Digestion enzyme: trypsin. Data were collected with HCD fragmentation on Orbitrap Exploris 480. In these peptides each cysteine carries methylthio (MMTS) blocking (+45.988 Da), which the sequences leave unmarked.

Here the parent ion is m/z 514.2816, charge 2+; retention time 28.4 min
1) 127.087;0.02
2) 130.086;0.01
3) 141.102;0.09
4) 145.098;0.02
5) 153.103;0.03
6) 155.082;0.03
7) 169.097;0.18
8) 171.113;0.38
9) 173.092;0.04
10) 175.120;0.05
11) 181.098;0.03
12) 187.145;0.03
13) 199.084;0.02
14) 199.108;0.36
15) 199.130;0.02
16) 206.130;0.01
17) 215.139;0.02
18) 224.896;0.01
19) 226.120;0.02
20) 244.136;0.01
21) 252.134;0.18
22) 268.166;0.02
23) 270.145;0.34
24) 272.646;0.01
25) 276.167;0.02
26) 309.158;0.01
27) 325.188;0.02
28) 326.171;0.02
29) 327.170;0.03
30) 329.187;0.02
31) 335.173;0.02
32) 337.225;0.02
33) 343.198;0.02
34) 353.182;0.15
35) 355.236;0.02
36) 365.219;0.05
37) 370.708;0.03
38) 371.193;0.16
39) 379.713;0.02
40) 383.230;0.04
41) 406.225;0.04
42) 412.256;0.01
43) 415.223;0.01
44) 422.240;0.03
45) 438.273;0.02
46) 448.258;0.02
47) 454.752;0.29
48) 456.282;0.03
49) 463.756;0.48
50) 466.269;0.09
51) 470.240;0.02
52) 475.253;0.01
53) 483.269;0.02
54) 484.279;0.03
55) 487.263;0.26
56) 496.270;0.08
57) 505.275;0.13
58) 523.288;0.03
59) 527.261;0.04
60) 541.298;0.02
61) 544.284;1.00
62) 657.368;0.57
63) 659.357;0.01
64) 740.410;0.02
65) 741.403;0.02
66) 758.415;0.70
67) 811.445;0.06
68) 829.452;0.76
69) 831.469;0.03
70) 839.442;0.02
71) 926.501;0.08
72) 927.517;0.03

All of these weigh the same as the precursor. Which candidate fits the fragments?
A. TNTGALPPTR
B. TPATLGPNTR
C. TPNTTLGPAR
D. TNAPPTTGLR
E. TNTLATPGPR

B = TPATLGPNTR. Ion matches (b and y): 4 for A, 17 for B, 6 for C, 3 for D and 4 for E.

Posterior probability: 0.99
Fragment matches:
544.284  y5
829.452  y8
758.415  y7
657.368  y6
463.756  y9^2
171.113  a2
199.108  b2
270.145  b3
454.752  y9-H2O^2
487.263  y4
252.134  b3-H2O
169.097  internal PA
371.193  b4
353.182  b4-H2O
505.275  parent-H2O^2
141.102  internal PA-CO
466.269  b5-H2O
926.501  y9
811.445  y8-H2O
175.120  y1
406.225  y8-H2O^2
527.261  y5-NH3
383.230  internal PATL
173.092  internal AT
484.279  b5
370.708  y7-H2O^2
456.282  a5
181.098  b2-H2O
155.082  internal GP
523.288  b6-H2O
187.145  internal TL-CO
379.713  y7^2
343.198  a4
276.167  y2
268.166  internal LGP
470.240  y4-NH3
127.087  internal GP-CO
329.187  y6^2
740.410  y7-H2O
215.139  internal TL
145.098  internal AT-CO
541.298  b6
272.646  y5^2